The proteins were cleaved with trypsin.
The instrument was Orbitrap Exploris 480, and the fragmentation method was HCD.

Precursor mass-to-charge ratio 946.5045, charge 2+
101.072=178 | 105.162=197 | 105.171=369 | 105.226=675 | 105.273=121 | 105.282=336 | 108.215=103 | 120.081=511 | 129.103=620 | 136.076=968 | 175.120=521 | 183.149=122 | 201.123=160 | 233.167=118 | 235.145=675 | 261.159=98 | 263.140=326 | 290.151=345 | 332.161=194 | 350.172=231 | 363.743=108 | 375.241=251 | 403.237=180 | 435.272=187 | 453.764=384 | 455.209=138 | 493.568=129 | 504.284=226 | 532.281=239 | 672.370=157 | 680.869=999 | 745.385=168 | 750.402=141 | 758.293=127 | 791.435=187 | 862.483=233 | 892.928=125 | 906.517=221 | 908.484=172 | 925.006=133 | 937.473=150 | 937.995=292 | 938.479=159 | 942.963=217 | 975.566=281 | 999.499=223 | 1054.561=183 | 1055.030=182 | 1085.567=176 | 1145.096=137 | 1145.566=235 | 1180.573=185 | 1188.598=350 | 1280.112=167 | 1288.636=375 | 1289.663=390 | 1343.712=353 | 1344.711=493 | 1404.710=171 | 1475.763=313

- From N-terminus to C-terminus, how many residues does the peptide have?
  16 residues long.

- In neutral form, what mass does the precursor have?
  1890.994 Da, calculated as (m/z − 1.00728) × 2.

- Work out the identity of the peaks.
  120.081 is Imm-F, 175.120 is y(1), 290.151 is b(3), 375.241 is y(3), 403.237 is b(4), 504.284 is y(4), 532.281 is b(5), 680.869 is y(11)(2+), 745.385 is y(12)(2+), 906.517 is y(7), 937.995 is prec-NH3(2+), 1289.663 is b(11), 1343.712 is y(11)-NH3, 1344.711 is y(11)-NH3 13C

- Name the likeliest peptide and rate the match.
  AAFLEPLEDRFVEVTR (99%)
Likely co-fragmented peptide: VYSLSYQLTGNHADAQDLAQEVFIR (3+), giving 263.140 is b(2), 350.172 is b(3), 435.272 is y(3), 862.483 is y(7), 975.566 is y(8), 1475.763 is y(13)